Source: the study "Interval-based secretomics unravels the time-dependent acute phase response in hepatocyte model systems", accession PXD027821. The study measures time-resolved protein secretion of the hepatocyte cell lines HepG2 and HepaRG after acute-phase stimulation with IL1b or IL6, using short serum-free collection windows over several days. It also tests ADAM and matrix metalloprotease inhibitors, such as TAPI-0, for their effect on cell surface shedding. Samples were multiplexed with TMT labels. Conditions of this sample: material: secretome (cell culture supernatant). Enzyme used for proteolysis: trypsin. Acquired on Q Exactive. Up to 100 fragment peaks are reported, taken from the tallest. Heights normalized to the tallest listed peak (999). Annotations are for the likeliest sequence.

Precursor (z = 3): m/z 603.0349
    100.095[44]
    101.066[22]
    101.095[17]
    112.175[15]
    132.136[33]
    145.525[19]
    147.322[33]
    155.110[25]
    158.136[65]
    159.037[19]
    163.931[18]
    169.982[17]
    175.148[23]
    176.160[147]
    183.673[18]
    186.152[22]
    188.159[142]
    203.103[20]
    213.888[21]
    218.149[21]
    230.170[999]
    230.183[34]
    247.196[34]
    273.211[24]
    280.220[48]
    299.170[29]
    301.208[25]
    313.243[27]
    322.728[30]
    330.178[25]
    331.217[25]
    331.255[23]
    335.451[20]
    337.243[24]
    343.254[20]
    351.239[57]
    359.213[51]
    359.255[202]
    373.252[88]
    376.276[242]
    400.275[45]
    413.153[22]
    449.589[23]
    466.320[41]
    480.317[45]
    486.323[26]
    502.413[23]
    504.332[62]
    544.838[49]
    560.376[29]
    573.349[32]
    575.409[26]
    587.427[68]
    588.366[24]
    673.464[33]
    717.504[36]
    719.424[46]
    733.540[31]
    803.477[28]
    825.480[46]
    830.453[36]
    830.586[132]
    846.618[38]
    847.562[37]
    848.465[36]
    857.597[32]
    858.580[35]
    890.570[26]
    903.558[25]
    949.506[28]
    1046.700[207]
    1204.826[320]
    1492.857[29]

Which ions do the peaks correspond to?
376.276 → y(1)
504.332 → y(2)
719.424 → y(5)
848.465 → y(6)
949.506 → y(7)
587.427 → b(1)
322.728 → b(2)++
373.252 → b(3)++
858.580 → b(4)
480.317 → b(5)++
544.838 → b(6)++
573.349 → b(7)++
486.323 → y(2)-H2O
830.453 → y(6)-H2O
717.504 → a(3)
830.586 → a(4)
230.170 → cleaved tag

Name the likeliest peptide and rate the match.
1) (+229.16)-K(+229.16)GTLTEGGTQK(+229.16) (99%)

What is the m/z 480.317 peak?
Ion b(5)++ is the peak at m/z 480.317: the first 5 residues (KGTLT), charge 2+.

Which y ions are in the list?
y1, y2, y5, y6 and y7.